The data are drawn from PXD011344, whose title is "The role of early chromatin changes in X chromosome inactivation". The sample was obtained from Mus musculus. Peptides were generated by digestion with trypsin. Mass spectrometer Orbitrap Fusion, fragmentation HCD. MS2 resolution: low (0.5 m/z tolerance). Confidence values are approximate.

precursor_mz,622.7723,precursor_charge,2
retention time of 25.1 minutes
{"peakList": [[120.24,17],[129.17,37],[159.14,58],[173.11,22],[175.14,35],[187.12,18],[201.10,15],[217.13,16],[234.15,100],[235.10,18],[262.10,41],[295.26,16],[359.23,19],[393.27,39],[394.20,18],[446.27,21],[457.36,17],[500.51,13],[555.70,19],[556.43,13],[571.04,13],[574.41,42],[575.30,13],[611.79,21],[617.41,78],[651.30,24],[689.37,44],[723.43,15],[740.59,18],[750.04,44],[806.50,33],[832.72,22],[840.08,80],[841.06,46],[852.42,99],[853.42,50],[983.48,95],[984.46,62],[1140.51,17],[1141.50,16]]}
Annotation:
120.24 → Imm-F
175.14 → y1
234.15 → a2
262.10 → y2 or b2
359.23 → y3
393.27 → b3
446.27 → y4
574.41 → y5
575.30 → y5 13C
689.37 → y6
852.42 → y7
853.42 → y7 13C
983.48 → y8
984.46 → y8 13C
ID: NFMYDQSPSR
Confidence: 0.99
Modified residues: none | Chemical formula: C53H77N15O18S | Error: +0.7 ppm | Bonds covered: 7 of 9 | From protein: Nuclear distribution protein nudE homolog 1 (Nde1, Q9CZA6) | Protein positions: 276-285 | Taxon: Mus musculus | Observed mass: 1243.530 Da